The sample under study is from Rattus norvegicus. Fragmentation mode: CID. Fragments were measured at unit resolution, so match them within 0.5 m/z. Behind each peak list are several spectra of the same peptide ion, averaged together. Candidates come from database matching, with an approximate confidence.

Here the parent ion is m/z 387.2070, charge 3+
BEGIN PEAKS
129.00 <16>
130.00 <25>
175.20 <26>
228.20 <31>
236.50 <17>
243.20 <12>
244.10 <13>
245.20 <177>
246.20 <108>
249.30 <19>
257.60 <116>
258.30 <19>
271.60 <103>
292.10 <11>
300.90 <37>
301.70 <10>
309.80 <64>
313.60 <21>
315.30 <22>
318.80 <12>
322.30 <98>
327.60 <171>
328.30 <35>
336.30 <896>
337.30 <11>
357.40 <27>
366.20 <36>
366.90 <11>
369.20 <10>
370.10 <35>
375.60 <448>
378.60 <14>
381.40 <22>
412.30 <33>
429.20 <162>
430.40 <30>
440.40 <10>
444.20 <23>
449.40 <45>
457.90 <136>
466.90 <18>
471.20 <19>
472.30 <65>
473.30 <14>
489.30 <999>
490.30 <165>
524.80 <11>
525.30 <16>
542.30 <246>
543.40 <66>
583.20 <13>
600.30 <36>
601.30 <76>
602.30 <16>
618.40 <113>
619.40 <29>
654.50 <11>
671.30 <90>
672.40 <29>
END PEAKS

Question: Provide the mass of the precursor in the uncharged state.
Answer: Multiplying (m/z − 1.00728) by 3 gives a neutral mass of 1158.599 Da.

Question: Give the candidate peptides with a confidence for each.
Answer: KVSNLENEAR
Probability: 99%
Not ruled out: none in contention

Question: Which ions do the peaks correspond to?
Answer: 175.20: y1; 245.20: y4(2+); 271.60: b5(2+); 309.80: y5(2+); 315.30: b3; 327.60: b6-H2O(2+) or b6-NH3(2+); 336.30: b6(2+); 366.20: y6(2+); 375.60: y3; 412.30: b4-NH3; 429.20: b4; 430.40: b4 13C; 457.90: b8(2+) or y8-H2O(2+); 472.30: y4-NH3; 473.30: y4-NH3 13C; 489.30: y4; 490.30: y4 13C; 542.30: b5; 543.40: b5 13C; 618.40: y5; 619.40: y5 13C; 671.30: b6; 672.40: b6 13C

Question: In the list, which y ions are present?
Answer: y1, y3, y4, y5 and y6.